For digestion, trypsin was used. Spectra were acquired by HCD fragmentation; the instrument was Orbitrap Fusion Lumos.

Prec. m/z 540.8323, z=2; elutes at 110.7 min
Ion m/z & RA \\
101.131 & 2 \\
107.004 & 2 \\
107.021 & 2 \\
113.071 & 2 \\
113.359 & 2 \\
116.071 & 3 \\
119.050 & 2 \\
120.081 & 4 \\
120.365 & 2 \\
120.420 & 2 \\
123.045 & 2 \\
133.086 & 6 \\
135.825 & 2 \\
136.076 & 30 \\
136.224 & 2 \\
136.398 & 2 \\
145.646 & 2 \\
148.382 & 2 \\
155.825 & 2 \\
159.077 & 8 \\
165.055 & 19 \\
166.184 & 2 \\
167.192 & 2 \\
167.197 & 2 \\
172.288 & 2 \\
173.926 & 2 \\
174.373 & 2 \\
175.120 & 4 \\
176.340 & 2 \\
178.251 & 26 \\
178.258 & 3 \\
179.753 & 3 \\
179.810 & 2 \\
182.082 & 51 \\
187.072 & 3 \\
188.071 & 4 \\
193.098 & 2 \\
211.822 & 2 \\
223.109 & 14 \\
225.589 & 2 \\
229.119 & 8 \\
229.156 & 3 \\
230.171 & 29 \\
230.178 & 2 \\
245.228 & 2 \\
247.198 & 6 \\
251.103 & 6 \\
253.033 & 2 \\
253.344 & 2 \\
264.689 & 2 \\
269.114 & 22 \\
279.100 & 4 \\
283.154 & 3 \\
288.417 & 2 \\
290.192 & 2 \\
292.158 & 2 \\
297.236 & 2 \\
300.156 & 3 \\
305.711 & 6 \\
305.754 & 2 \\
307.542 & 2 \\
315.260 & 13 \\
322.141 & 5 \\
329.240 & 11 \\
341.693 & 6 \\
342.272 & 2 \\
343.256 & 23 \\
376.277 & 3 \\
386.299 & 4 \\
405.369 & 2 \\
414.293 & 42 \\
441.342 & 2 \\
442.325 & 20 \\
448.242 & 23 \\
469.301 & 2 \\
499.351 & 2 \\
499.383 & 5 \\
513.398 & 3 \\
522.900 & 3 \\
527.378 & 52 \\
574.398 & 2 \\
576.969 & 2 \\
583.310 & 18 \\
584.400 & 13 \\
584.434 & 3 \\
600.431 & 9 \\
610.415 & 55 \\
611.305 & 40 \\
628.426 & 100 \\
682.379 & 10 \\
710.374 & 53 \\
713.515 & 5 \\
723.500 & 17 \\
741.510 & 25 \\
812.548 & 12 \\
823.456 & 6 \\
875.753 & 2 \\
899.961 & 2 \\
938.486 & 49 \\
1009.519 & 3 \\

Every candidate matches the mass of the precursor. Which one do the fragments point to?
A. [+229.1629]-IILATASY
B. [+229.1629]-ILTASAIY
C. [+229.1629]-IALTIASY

Answer: C

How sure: almost certain, 99%
Assignments:
136.076 immonium Y
159.077 internal-AS
182.082 y(1)
230.171 cleaved tag
251.103 y(2)-H2O
269.114 y(2)
315.260 a(1)
322.141 y(3)-H2O
343.256 b(1)
386.299 a(2)
414.293 b(2)
499.383 a(3)
527.378 b(3)
600.431 a(4)
610.415 b(4)-H2O
628.426 b(4)
713.515 a(5)
723.500 b(5)-H2O
741.510 b(5)
812.548 b(6)